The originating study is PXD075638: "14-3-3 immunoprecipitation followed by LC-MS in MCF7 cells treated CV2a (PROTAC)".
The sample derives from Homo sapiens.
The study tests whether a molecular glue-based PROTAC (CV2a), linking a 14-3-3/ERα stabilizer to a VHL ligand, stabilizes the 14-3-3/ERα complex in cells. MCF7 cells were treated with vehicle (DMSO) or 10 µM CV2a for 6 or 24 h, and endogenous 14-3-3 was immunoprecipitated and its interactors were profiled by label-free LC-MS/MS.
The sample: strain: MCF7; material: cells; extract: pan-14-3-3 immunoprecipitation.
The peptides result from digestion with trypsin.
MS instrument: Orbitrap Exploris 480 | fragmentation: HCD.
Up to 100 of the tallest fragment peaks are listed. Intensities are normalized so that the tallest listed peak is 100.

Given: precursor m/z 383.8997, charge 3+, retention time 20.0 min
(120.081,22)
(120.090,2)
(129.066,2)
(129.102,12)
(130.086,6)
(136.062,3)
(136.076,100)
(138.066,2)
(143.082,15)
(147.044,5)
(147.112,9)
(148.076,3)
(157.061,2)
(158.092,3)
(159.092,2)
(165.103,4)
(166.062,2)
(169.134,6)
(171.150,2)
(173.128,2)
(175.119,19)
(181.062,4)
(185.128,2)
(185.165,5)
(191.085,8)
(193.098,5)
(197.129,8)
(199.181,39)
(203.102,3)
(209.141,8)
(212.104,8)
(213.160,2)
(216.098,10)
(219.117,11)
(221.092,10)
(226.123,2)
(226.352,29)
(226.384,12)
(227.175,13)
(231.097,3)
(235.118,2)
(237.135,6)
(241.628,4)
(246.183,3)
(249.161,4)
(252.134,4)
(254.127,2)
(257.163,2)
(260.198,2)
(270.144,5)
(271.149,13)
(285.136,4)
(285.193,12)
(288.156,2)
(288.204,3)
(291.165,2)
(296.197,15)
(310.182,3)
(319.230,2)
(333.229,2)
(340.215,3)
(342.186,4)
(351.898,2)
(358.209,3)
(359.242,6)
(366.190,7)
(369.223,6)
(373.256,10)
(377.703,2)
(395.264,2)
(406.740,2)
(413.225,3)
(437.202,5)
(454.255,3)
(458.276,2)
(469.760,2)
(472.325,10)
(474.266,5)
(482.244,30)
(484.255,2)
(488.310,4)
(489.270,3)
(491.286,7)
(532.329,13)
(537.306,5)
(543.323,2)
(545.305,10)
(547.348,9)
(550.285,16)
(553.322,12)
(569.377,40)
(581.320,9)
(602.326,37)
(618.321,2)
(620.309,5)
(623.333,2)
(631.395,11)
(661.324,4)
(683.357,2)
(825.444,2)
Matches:
1. RNPNVPVVVR (near certain)
Modifications: none
Calculated mass: 1148.6778 Da
Precursor mass error: -0.5 ppm
Explained intensity: 22%
Cleavages seen: 6 of 9
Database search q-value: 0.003
Protein's organism: Homo sapiens
Residues whose order the peaks leave open: R1-N2, P3-N4
What each peak is:
m/z 158.09: y1-NH3
m/z 175.12: y1
m/z 241.63: b4²⁺
m/z 254.13: b2-NH3
m/z 257.16: y2-NH3
m/z 271.15: b2
m/z 285.19: y5²⁺
m/z 291.17: b5²⁺
m/z 340.22: a3
m/z 373.26: y3
m/z 454.26: a4
m/z 472.33: y4
m/z 482.24: b4
m/z 553.32: a5
m/z 569.38: y5
m/z 581.32: b5
Likely interfering peptide: YGADALR, charge 2, m/z 383.20; its peaks: b2 221.09, y2 288.20, y3 359.24, y4 474.27, y5 545.31, y6 602.33